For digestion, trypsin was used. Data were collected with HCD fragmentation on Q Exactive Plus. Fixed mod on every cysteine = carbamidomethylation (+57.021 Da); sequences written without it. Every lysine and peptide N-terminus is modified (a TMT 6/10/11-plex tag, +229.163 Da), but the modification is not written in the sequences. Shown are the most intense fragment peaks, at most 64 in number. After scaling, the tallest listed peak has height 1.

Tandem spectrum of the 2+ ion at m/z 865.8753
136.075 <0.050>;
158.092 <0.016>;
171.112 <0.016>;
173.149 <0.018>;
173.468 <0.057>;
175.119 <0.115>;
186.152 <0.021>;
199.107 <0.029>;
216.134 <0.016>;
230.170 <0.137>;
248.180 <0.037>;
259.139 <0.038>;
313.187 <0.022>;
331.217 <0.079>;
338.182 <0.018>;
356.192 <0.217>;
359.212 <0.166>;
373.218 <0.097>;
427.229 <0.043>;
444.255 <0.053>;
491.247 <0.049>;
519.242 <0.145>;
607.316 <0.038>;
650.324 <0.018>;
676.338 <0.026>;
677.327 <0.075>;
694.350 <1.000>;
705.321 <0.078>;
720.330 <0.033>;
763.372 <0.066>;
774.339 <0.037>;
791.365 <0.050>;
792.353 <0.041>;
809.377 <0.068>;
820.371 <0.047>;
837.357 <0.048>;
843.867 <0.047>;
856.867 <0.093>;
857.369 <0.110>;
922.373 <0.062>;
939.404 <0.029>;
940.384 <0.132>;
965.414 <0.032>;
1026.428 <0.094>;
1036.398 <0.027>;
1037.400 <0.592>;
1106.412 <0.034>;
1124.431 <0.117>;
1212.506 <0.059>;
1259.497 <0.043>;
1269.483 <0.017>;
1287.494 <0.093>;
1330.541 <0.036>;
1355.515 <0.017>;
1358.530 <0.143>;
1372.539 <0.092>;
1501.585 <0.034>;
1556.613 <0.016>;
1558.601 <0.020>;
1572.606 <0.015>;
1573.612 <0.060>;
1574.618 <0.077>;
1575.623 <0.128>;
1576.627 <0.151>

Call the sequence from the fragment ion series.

Precursor neutral mass is 1729.736 Da (m/z 865.8753, charge state 2+).

We read the y series from the C-terminus, starting from water plus a proton (19.018):
y1 175.119: +156.101 = R
y3 373.218: +198.099 = tentatively P + T, order unknown
y4 444.255: +71.037 = A
y5 607.316: +163.061 = Y
y6 694.350: +87.034 = S
y7 809.377: +115.027 = perhaps D
y9 1026.428: +217.051 = tentatively C(+57.02) + G, order unknown
y10 1212.506: +186.078 = W
y11 1372.539: +160.033 = C(+57.02)
Subtracting the last y ion from MH+: 358.20 = E with the terminal +229.16

b series | from N-terminus | start H+ (1.007):
b1 359.212: +358.205 = E with the terminal +229.16
b2 519.242: +160.030 = C(+57.02)
b3 705.321: +186.079 = W
b5 922.373: +217.052 = tentatively C(+57.02) + G, order unknown
b6 1037.400: +115.027 = perhaps D
b7 1124.431: +87.031 = S
b8 1287.494: +163.063 = Y
b9 1358.530: +71.036 = A
The gap from the last b ion to the whole peptide (MH+, less water) is 354.20, which corresponds to an unread stretch

Putting the steps together: ECW<gap 217.052><gap 115.027>SYA<gap 198.099>R. This is not a full sequence.

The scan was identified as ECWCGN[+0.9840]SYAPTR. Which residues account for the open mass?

217.052 = C[+57.0215]G (calculated 217.052)
115.027 = N[+0.9840] (calculated 115.027)
198.099 = PT (calculated 198.100)
The whole peptide comes to 1729.739 Da, against 1729.736 measured.

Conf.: 0.99
Fragment matches: 136.075 immonium Y | 158.092 y1-NH3 | 171.112 internal PT-CO | 175.119 y1 | 199.107 internal PT | 230.170 tag ion | 259.139 y2-NH3 | 331.217 a1 | 356.192 y3-NH3 | 359.212 b1 | 373.218 y3 | 427.229 y4-NH3 | 444.255 y4 | 491.247 a2 | 519.242 b2 | 607.316 y5 | 676.338 y6-H2O | 677.327 a3 | 694.350 y6 | 705.321 b3 | 791.365 y7-H2O | 792.353 y7-NH3 | 809.377 y7 | 856.867 p-H2O++ | 857.369 p-NH3++ | 922.373 b5 | 1026.428 y9 | 1037.400 b6 | 1106.412 b7-H2O | 1124.431 b7 | 1212.506 y10 | 1259.497 a8 | 1269.483 b8-H2O | 1287.494 b8 | 1330.541 a9 | 1355.515 y11-NH3 | 1358.530 b9 | 1372.539 y11